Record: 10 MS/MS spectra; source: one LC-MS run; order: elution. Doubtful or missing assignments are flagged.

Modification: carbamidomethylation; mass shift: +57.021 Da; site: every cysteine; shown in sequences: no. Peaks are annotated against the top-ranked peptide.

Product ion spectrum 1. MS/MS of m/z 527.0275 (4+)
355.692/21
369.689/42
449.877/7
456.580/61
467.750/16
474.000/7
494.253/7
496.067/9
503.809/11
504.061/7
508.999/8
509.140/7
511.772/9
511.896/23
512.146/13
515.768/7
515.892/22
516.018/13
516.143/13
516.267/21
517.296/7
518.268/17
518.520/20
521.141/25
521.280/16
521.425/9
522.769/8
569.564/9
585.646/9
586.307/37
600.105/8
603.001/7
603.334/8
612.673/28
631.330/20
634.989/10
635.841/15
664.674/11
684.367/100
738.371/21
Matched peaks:
- y11²⁺, 586.307
- y12²⁺, 635.841
- y13²⁺, 684.367
- y13³⁺, 456.580
- y16³⁺, 585.646
- y17³⁺, 631.330
- b6, 738.371
- b6²⁺, 369.689
- b8²⁺, 467.750
- b17³⁺, 634.989
- parent-NH3⁴⁺, 522.769
What it could be:
1) VNHKCVPVGDKSSTHQKAL, 0.90
Intensity explained: 48%
Observed mass: 2104.081 Da

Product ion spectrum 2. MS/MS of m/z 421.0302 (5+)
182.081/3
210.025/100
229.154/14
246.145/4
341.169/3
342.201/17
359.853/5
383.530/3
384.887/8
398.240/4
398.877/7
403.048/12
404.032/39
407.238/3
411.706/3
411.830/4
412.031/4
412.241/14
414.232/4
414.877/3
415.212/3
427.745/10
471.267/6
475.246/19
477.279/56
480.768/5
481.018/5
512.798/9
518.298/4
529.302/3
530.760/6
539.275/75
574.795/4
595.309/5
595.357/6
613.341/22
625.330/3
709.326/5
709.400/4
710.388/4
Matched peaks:
- y1, 182.081
- y8²⁺, 475.246
- y9²⁺, 539.275
- y9³⁺, 359.853
- y10²⁺, 574.795
- y10³⁺, 383.530
- b8²⁺, 427.745
- b9²⁺, 477.279
- b10²⁺, 512.798
- b10³⁺, 342.201
- b11³⁺, 384.887
- y9-NH3²⁺, 530.760
What it could be:
1) GGRNIKVEVAQARAPRESY, 0.90
Intensity explained: 42%
Observed mass: 2100.115 Da

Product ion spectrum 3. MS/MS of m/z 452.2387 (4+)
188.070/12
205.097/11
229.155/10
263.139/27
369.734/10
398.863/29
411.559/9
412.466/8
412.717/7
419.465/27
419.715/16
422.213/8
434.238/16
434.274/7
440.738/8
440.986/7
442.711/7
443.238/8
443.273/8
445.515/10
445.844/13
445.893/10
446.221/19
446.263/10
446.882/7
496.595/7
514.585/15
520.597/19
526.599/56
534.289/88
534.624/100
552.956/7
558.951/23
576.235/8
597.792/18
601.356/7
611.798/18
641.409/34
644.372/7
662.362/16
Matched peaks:
- y2, 229.155
- b15³⁺, 526.599
- b16³⁺, 558.951
- b8-H2O²⁺, 412.717
What it could be:
1) SNTPRTKGGLGGCKYPL, 0.60
Observed mass: 1804.926 Da

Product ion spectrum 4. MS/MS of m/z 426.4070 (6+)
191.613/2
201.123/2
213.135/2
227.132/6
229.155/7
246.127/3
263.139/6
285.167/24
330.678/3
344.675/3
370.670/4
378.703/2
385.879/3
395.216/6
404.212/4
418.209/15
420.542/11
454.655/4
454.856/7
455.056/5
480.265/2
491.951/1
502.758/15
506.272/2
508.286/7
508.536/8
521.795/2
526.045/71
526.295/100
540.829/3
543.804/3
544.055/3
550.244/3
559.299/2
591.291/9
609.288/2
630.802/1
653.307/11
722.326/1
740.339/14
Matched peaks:
- y13³⁺, 491.951
- b2, 285.167
- b3²⁺, 191.613
- b4²⁺, 227.132
What it could be:
1) RQPAALKEGEVGPM[Oxidation]RRPVLAKSF, 0.60
Observed mass: 2552.398 Da

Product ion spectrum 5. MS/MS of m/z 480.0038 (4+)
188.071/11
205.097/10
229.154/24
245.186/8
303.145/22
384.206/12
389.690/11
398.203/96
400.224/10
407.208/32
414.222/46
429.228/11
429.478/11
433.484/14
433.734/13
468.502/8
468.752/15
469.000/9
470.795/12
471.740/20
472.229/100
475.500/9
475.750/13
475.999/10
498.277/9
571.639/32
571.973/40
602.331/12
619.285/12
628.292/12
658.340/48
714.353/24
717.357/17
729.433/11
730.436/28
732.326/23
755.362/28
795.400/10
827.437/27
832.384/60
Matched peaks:
- y1, 205.097
- y5, 717.357
- b14³⁺, 571.639
- y7-NH3²⁺, 471.740
- parent-H2O⁴⁺, 475.500
- parent-NH3⁴⁺, 475.750
- parent-NH3⁴⁺ 13C, 475.999
- b14³⁺ 13C, 571.973
What it could be:
1) RETSAEKRELERLNW, 0.60
Observed mass: 1915.986 Da

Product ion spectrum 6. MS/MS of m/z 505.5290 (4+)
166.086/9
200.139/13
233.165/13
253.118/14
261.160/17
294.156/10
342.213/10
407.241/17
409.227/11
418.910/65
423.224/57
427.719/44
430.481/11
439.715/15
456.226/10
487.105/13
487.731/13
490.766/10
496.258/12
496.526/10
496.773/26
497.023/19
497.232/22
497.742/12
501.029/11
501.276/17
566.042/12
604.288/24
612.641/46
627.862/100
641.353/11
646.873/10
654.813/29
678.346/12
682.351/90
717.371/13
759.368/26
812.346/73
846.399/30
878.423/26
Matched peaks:
- y1, 166.086
- y3, 423.224
- parent-H2O⁴⁺, 501.029
- parent-NH3⁴⁺, 501.276
What it could be:
1) RADLNGTLEKLQTREKF, 0.35
Observed mass: 2018.087 Da

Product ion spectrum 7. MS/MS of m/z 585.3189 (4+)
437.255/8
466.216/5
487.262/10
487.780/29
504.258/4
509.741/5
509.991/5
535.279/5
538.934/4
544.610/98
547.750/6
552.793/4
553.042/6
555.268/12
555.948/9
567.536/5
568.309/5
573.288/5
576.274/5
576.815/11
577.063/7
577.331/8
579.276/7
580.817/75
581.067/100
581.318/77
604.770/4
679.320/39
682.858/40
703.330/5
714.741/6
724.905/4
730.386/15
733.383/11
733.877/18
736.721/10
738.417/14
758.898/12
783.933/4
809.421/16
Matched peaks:
- y12²⁺, 682.858
- y13²⁺, 733.383
- b8²⁺, 437.255
- b9²⁺, 487.780
- b15-NH3²⁺, 783.933
- parent-H2O⁴⁺, 580.817
- parent-NH3⁴⁺, 581.067
- parent-NH3⁴⁺ 13C, 581.318
What it could be:
1) NVRVLPGHTPGQVVEHMQRAL, 0.60
Observed mass: 2337.246 Da

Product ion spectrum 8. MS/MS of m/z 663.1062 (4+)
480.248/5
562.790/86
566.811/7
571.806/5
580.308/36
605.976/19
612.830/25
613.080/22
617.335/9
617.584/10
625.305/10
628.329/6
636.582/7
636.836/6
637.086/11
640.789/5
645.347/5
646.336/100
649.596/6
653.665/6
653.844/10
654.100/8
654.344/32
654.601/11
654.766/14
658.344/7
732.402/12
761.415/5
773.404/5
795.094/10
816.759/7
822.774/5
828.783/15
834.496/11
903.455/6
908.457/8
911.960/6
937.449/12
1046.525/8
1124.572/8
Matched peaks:
- y11²⁺, 617.335
- y16²⁺, 908.457
- y16³⁺, 605.976
- b7, 834.496
- b13²⁺, 773.404
- b16³⁺, 628.329
- b19³⁺, 732.402
- b20³⁺, 761.415
- b21³⁺, 795.094
- b22³⁺, 828.783
What it could be:
1) IIRSINHPEEVQETVHKLASTTF, 0.90
Intensity explained: 17%
Observed mass: 2648.396 Da

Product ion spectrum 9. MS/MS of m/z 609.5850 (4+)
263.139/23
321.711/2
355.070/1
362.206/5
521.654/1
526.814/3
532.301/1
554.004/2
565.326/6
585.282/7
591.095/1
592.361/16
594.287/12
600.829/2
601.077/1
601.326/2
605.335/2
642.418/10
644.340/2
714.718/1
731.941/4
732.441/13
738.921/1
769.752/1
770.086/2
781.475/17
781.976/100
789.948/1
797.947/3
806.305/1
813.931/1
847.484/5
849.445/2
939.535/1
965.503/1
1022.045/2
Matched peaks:
- y13²⁺, 738.921
- y22³⁺, 769.752
- b8³⁺, 263.139
- b19²⁺, 965.503
- b20²⁺, 1022.045
- b21³⁺, 714.718
- parent-NH3⁴⁺, 605.335
- y22³⁺ 13C, 770.086
What it could be:
1) KSRSAAGEATEALRITSAELVKF, 0.90
Intensity explained: 13%
Observed mass: 2434.311 Da

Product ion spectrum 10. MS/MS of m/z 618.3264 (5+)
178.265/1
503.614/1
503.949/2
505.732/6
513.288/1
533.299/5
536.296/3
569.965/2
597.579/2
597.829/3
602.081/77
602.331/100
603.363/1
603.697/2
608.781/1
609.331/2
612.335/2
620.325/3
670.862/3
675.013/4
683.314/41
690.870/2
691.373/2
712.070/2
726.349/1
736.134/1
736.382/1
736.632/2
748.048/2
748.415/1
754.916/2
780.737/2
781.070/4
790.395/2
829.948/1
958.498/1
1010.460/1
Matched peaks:
- y6, 620.325
- y7, 748.415
- y13²⁺, 690.870
- y14²⁺, 754.916
- y14³⁺, 503.614
- b5, 683.314
- b12²⁺, 726.349
- b13²⁺, 790.395
- b14³⁺, 569.965
- b17³⁺, 675.013
- b20³⁺, 780.737
- y14³⁺ 13C, 503.949
- y13²⁺ 13C, 691.373
- b20³⁺ 13C, 781.070
What it could be:
1) RYFTDPAERESVKKSIDAFVKSVTGEK, 0.90
Intensity explained: 24%
Observed mass: 3086.596 Da

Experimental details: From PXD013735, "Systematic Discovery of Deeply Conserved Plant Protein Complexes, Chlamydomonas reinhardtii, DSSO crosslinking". Organism of origin: Chlamydomonas reinhardtii. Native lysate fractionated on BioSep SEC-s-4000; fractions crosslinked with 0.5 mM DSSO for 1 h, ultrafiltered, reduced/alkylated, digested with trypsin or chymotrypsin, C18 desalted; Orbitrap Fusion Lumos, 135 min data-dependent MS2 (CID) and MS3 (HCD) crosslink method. Experimental condition: run type: fraction series; strain: UTEX 90; material: whole-cell native extract; treatment: DSSO crosslinking (0.5 mM, 1 hour); extract: size exclusion chromatography fraction of native extract; fraction: SEC fraction 15. The proteins were cleaved with chymotrypsin. Instrument: Orbitrap Fusion Lumos; fragmentation: CID.